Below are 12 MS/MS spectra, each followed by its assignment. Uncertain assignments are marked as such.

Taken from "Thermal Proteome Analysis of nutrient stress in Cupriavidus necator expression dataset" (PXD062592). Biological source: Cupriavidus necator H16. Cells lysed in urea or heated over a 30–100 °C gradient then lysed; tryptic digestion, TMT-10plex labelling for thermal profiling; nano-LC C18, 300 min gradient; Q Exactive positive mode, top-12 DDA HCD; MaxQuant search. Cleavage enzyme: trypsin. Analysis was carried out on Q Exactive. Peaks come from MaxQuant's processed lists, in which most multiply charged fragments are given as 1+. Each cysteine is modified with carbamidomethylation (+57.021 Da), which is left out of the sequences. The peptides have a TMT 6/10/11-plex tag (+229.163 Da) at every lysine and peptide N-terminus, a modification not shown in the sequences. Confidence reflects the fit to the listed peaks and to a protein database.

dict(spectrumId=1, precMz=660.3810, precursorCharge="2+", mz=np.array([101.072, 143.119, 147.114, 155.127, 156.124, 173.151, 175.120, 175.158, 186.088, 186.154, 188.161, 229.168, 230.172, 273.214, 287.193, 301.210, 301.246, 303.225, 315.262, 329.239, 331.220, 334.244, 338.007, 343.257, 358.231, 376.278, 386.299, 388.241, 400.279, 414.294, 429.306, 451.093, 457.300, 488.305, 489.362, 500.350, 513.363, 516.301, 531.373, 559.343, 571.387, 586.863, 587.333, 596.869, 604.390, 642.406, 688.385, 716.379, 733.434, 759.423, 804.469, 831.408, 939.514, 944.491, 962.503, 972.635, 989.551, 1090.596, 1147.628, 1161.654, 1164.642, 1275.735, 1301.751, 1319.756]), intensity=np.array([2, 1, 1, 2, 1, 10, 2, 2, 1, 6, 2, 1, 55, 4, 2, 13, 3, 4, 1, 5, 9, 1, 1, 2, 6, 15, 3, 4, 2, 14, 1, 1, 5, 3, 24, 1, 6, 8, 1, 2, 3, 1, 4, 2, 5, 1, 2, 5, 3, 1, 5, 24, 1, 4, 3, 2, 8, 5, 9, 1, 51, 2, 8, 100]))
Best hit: TGQAEDLK, confident, 99%
Modified residues: only the fixed ones; Monoisotopic mass: 1318.7498 Da
Peaks accounted for: 101.072: Imm-Q; 230.172: cleaved tag; 303.225: a1; 331.220: b1; 376.278: y1; 388.241: b2; 488.305: a3; 489.362: y2; 516.301: b3; 559.343: a4; 587.333: b4; 604.390: y3; 688.385: a5; 716.379: b5; 733.434: y4; 804.469: y5; 831.408: b6; 944.491: b7; 989.551: y7; 1319.756: p

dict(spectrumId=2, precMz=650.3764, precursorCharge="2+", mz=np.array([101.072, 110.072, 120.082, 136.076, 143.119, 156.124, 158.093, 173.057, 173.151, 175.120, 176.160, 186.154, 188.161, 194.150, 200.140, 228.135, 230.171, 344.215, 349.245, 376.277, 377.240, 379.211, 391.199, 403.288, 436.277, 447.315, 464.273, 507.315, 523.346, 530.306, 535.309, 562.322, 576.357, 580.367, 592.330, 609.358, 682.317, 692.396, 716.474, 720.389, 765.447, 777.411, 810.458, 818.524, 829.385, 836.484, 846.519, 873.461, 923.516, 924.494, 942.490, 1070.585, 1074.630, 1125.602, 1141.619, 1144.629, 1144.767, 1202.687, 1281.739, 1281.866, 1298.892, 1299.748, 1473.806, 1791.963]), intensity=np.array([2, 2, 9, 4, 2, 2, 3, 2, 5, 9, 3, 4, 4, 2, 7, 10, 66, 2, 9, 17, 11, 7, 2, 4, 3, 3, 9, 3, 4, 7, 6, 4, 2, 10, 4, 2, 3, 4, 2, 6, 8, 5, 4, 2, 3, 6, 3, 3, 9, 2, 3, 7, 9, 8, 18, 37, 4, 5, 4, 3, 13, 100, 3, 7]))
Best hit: FSAGQGFK, confident, 99%
Modified residues: only the fixed ones; Monoisotopic mass: 1298.7389 Da
Peaks accounted for: 101.072: Imm-Q; 120.082: Imm-F; 230.171: cleaved tag; 349.245: a1; 376.277: y1; 377.240: b1; 436.277: a2; 464.273: b2; 507.315: a3; 523.346: y2; 535.309: b3; 580.367: y3; 592.330: b4; 692.396: a5; 720.389: b5; 765.447: y5; 777.411: b6; 836.484: y6; 923.516: y7; 1299.748: p

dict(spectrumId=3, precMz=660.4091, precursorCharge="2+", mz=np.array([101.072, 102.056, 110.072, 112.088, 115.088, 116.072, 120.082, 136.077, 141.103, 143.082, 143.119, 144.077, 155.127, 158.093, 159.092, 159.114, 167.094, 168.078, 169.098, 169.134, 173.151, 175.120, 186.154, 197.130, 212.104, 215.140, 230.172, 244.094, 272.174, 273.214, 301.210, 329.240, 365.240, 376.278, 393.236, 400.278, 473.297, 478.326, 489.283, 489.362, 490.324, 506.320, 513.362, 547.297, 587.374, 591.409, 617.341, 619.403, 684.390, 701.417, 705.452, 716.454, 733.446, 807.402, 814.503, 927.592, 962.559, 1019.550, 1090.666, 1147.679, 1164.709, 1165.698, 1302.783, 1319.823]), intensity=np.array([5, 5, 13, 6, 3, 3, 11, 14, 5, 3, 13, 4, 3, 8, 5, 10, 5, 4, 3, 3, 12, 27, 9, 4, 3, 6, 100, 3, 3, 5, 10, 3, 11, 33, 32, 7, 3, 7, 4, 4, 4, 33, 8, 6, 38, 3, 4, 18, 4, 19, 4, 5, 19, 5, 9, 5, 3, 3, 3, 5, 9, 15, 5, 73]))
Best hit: YLINPNK, confident, 99%
Modified residues: only the fixed ones; Monoisotopic mass: 1318.8015 Da
Peaks accounted for: 136.077: Imm-Y; 230.172: cleaved tag; 365.240: a1; 376.278: y1; 393.236: b1; 473.297: y2-17; 478.326: a2; 490.324: y2; 506.320: b2; 587.374: y3; 591.409: a3; 619.403: b3; 684.390: y4-17; 701.417: y4; 705.452: a4; 733.446: b4; 814.503: y5; 927.592: y6; 1319.823: p

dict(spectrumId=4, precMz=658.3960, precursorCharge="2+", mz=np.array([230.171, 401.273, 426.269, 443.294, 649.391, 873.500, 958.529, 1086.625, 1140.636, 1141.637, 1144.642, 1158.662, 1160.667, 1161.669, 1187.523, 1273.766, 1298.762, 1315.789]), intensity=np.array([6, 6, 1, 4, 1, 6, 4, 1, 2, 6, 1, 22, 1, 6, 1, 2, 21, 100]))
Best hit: GRPAGSGAGK, tentative, 60%
Peaks accounted for: 230.171: cleaved tag; 426.269: b2-17; 443.294: b2; 649.391: p-18^2+; 873.500: y8; 1315.789: p

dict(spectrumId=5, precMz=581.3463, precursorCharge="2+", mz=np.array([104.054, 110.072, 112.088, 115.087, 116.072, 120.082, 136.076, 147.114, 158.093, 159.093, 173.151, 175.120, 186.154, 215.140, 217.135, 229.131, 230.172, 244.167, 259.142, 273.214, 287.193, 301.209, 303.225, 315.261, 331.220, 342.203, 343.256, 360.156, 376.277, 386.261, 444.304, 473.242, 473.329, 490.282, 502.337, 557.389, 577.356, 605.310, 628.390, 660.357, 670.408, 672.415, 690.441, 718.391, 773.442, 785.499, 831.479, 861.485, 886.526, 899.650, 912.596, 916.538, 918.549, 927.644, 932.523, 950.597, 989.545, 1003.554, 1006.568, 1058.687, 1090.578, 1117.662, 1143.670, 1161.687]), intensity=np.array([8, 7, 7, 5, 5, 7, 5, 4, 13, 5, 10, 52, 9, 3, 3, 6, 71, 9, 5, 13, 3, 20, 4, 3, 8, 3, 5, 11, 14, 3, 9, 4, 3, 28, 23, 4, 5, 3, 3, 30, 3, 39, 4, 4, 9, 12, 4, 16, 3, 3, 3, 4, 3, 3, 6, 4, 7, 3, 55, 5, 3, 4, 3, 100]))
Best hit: TIIDIMAR, confident, 99%
Modified residues: only the fixed ones; Monoisotopic mass: 1160.6790 Da
Peaks accounted for: 104.054: Imm-M; 112.088: Imm-R-17; 158.093: y1-17; 175.120: y1; 229.131: y2-17; 230.172: cleaved tag; 303.225: a1; 331.220: b1; 342.203: int IID; 444.304: b2; 473.242: int IDIM; 490.282: y4; 557.389: b3; 605.310: y5; 672.415: b4; 718.391: y6; 785.499: b5; 831.479: y7; 916.538: b6; 1161.687: p

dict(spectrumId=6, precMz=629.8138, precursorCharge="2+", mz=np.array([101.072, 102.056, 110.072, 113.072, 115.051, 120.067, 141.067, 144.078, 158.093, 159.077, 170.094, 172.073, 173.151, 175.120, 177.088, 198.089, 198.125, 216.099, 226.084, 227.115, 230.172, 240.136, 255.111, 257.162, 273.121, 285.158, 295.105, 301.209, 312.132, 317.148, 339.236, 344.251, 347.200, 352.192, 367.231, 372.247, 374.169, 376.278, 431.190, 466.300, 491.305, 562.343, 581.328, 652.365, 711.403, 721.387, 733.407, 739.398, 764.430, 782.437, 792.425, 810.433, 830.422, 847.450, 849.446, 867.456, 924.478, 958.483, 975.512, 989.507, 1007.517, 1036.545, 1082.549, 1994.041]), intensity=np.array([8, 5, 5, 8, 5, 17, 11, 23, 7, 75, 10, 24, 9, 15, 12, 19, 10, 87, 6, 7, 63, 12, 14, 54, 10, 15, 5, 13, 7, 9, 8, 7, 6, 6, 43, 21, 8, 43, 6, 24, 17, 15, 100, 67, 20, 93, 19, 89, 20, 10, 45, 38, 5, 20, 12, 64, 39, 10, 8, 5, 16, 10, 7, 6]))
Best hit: HVDASAGGTGGT, confident, 99%
Modified residues: only the fixed ones; Monoisotopic mass: 1257.6152 Da
Peaks accounted for: 102.056: y1-18; 110.072: Imm-H; 115.051: int GG; 120.067: y1; 159.077: y2-18; 177.088: y2; 216.099: y3-18; 230.172: cleaved tag; 273.121: int SAGG; 317.148: y4-18; 339.236: a1; 367.231: b1; 374.169: y5-18; 431.190: y6-18; 466.300: b2; 581.328: b3; 652.365: b4; 711.403: a5; 721.387: b5-18; 739.398: b5; 782.437: a6; 792.425: b6-18; 810.433: b6; 849.446: b7-18; 867.456: b7; 924.478: b8; 1007.517: b9-18; 1082.549: b10

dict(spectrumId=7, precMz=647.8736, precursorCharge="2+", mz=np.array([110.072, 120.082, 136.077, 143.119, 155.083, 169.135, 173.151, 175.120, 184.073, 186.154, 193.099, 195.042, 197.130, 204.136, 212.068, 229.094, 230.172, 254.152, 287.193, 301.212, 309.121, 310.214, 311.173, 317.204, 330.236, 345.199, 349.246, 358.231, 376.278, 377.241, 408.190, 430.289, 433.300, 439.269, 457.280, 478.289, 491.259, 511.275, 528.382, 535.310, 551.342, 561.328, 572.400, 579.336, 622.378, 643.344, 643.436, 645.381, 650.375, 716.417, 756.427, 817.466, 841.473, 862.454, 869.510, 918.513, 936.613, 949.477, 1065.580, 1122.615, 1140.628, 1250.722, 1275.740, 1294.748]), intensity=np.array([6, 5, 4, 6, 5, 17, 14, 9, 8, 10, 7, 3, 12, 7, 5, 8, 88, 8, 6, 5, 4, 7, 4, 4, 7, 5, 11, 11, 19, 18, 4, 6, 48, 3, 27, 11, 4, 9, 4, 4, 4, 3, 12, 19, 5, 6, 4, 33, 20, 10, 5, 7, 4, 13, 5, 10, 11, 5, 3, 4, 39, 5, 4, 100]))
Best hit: FTTAPDGK, confident, 99%
Modified residues: only the fixed ones; Monoisotopic mass: 1293.7334 Da
Peaks accounted for: 120.082: Imm-F; 230.172: cleaved tag; 349.246: a1; 376.278: y1; 377.241: b1; 433.300: y2; 478.289: b2; 551.342: a3; 561.328: b3-18; 579.336: b3; 622.378: a4; 645.381: y4; 650.375: b4; 716.417: y5; 817.466: y6; 862.454: b6; 918.513: y7; 1294.748: p

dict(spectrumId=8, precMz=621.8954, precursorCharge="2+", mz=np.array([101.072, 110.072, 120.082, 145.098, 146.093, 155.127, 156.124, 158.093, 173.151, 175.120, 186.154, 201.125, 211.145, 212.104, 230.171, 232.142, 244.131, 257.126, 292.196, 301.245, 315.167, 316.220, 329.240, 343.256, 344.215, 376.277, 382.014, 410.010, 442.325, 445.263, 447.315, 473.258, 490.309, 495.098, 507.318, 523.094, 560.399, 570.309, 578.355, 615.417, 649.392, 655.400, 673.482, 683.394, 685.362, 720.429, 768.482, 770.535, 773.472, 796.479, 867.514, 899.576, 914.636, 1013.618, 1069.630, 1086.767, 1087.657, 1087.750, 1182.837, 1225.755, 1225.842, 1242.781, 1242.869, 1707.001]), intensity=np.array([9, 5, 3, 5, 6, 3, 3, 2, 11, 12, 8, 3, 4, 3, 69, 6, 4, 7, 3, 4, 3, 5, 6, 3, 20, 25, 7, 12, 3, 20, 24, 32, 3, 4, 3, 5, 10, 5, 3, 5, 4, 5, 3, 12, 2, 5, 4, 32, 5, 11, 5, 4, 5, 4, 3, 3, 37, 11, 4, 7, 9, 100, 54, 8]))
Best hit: NEPLIAK, confident, 99%
Modified residues: only the fixed ones; Monoisotopic mass: 1241.7749 Da
Peaks accounted for: 230.171: cleaved tag; 316.220: a1; 344.215: b1; 376.277: y1; 445.263: a2; 447.315: y2; 473.258: b2; 560.399: y3; 570.309: b3; 655.400: a4; 673.482: y4; 683.394: b4; 768.482: a5; 770.535: y5; 796.479: b5; 867.514: b6; 899.576: y6; 1242.781: p

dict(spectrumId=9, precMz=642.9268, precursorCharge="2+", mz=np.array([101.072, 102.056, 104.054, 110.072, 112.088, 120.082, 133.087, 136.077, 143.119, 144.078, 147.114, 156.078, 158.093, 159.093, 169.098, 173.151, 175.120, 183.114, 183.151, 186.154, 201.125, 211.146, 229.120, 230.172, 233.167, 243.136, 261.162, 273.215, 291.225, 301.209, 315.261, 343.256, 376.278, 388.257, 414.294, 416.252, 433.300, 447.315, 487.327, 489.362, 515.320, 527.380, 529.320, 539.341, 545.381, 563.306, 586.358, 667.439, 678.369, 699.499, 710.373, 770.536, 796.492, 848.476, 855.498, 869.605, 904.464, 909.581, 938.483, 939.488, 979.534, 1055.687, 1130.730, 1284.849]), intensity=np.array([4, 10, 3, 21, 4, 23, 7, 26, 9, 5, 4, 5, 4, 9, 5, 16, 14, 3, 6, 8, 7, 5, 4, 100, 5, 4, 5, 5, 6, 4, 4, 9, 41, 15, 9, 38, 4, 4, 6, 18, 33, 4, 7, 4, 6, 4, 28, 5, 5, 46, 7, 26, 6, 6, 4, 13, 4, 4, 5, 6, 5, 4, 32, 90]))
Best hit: WVAPILK, fairly confident, 95%
Modified residues: only the fixed ones; Monoisotopic mass: 1283.8371 Da
Peaks accounted for: 159.093: Imm-W; 230.172: cleaved tag; 376.278: y1; 388.257: a1; 416.252: b1; 487.327: a2; 489.362: y2; 515.320: b2; 586.358: b3; 699.499: y4; 770.536: y5; 796.492: b5; 869.605: y6; 909.581: b6; 1284.849: p

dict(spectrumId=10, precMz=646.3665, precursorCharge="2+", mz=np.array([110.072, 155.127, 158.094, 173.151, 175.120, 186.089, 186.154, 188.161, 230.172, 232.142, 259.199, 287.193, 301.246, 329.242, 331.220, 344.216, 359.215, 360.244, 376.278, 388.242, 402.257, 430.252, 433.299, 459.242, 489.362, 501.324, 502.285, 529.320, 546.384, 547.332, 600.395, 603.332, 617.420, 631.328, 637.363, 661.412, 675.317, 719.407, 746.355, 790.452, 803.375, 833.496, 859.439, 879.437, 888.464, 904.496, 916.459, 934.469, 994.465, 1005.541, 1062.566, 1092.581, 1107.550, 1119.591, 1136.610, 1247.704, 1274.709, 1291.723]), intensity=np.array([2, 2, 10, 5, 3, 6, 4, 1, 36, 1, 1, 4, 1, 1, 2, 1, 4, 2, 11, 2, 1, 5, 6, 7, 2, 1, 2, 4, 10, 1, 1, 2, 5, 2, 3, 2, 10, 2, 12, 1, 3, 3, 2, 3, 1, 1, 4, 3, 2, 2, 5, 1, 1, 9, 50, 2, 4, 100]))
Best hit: GTNEDLGK, tentative, 50% / GTNEDIGK, tentative, 50%
I/L variants: identical fragment masses.
Peaks accounted for (first sequence): 230.172: cleaved tag; 259.199: a1; 287.193: b1; 360.244: a2; 376.278: y1; 388.242: b2; 433.299: y2; 502.285: b3; 546.384: y3; 603.332: a4; 631.328: b4; 637.363: p-18^2+; 661.412: y4; 746.355: b5; 790.452: y5; 859.439: b6; 888.464: a7; 904.496: y6; 916.459: b7; 1005.541: y7; 1291.723: p

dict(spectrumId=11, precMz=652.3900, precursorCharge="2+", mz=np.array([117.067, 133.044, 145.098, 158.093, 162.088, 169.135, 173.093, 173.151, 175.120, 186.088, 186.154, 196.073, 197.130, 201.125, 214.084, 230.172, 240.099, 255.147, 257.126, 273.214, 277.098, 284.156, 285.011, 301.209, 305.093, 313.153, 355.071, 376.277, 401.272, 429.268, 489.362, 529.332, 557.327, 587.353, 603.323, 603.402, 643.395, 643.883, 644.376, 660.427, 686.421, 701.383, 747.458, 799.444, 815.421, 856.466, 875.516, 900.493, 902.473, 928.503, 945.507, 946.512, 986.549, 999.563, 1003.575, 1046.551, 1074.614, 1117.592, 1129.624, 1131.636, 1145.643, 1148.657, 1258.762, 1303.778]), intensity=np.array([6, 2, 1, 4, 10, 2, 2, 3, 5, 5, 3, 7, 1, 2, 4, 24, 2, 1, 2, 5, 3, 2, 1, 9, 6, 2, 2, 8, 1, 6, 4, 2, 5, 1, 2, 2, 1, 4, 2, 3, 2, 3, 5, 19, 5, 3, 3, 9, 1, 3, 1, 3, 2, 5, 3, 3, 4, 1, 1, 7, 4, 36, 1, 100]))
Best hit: AQQSGNLK, confident, 99%
Modified residues: only the fixed ones; Monoisotopic mass: 1302.7661 Da
Peaks accounted for: 230.172: cleaved tag; 273.214: a1; 301.209: b1; 376.277: y1; 401.272: a2; 429.268: b2; 489.362: y2; 529.332: a3; 557.327: b3; 603.402: y3; 643.395: p-18^2+; 643.883: p-17^2+; 660.427: y4; 701.383: b5; 747.458: y5; 815.421: b6; 875.516: y6; 928.503: b7; 986.549: y7-17; 1003.575: y7; 1303.778: p

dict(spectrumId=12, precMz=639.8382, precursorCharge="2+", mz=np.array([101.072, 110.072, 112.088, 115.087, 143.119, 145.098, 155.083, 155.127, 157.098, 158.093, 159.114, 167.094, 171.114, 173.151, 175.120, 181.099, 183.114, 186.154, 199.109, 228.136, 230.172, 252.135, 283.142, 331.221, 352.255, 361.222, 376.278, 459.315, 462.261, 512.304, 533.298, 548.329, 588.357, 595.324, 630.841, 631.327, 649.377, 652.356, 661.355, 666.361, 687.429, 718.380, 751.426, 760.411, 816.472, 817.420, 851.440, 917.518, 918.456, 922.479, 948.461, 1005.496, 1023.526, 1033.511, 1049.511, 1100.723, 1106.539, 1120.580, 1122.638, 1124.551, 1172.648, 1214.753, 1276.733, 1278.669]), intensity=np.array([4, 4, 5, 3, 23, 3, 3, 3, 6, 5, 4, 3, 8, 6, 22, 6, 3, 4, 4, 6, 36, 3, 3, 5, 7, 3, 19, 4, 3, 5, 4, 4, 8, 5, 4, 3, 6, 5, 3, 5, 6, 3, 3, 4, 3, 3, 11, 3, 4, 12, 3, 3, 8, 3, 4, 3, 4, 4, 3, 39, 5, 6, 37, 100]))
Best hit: TMAQGAESVR, fairly confident, 90%
Modified residues: only the fixed ones; Monoisotopic mass: 1277.6601 Da
Peaks accounted for: 101.072: Imm-Q; 112.088: Imm-R-17; 158.093: y1-17; 175.120: y1; 230.172: cleaved tag; 331.221: b1; 361.222: y3; 462.261: b2; 533.298: b3; 630.841: p-18^2+; 631.327: p-17^2+; 661.355: b4; 718.380: b5; 817.420: y8; 918.456: b7; 948.461: y9; 1005.496: b8; 1278.669: p